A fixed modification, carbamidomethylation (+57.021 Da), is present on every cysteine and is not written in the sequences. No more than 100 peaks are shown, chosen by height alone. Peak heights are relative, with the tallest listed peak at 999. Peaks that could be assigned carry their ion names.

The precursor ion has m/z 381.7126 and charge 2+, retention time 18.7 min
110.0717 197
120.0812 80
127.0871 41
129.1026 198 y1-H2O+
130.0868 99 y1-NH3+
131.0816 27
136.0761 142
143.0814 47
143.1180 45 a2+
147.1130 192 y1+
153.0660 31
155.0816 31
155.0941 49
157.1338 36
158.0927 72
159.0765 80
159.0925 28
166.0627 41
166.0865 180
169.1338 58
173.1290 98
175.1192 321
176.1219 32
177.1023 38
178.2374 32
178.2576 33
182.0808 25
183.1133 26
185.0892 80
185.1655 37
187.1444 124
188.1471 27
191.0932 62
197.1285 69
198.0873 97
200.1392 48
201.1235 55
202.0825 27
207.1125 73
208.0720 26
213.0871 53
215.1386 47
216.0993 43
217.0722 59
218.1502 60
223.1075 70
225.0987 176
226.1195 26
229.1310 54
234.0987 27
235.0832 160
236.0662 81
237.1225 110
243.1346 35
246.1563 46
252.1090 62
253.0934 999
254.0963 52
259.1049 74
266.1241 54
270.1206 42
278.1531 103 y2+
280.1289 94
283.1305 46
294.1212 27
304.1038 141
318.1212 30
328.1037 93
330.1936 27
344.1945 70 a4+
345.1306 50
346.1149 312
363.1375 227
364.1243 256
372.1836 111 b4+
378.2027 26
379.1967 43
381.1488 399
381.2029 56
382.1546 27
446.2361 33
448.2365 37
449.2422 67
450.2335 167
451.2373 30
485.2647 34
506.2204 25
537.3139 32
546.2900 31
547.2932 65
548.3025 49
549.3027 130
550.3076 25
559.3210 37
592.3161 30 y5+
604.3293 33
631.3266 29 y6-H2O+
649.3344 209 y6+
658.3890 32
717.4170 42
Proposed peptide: IGSNIMK (prob. 0.60) / anything else (prob. 0.40)

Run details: Species of origin: Moorella thermoacetica ATCC 39073. Recorded for this sample: strain: ATCC 39073. Proteins were subjected to digestion with trypsin. Recorded with HCD fragmentation (instrument: Orbitrap Fusion Lumos).